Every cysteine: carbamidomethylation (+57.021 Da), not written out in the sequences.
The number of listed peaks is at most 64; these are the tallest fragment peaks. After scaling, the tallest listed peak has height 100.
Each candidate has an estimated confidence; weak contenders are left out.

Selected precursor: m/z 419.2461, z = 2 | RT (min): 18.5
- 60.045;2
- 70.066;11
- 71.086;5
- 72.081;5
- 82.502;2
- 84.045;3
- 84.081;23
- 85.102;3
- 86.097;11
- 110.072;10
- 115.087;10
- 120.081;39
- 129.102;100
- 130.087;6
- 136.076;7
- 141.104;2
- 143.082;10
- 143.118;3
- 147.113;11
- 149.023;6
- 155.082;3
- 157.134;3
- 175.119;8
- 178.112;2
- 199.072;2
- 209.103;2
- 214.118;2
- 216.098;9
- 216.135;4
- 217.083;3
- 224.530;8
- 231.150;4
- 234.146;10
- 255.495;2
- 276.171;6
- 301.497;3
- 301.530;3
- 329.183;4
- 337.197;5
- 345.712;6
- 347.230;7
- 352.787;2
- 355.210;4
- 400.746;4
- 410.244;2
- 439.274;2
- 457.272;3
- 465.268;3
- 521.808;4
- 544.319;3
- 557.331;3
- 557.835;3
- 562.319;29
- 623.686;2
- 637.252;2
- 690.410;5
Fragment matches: [(147.113, "y1 +K"), (234.146, "y2 +S"), (347.230, "y3 +L"), (562.319, "y5 +SQ"), (690.410, "y6 +K"), (345.712, "y6(2+)"), (276.171, "b2 +FK"), (129.102, "y1-18"), (130.087, "y1-17"), (216.135, "y2-18"), (457.272, "y4-18"), (337.197, "y6-17(2+)"), (410.244, "prec-18(2+)"), (329.183, "internal-SQL"), (60.045, "S immonium"), (84.045, "Q-17 immonium"), (84.081, "K-17 immonium"), (86.097, "L/I immonium"), (120.081, "F immonium")]
Candidate: FKSQLSK (prob. 0.98)
PTMs: none
Explained intensity: 63%
Bonds covered: 5 of 6
Precursor neutral mass: 836.478 Da

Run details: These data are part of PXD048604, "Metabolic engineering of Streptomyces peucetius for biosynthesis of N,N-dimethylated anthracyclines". Source organism: Streptomyces peucetius subsp. caesius. Digestion of the proteins employed trypsin. Measured on Q Exactive HF (HCD).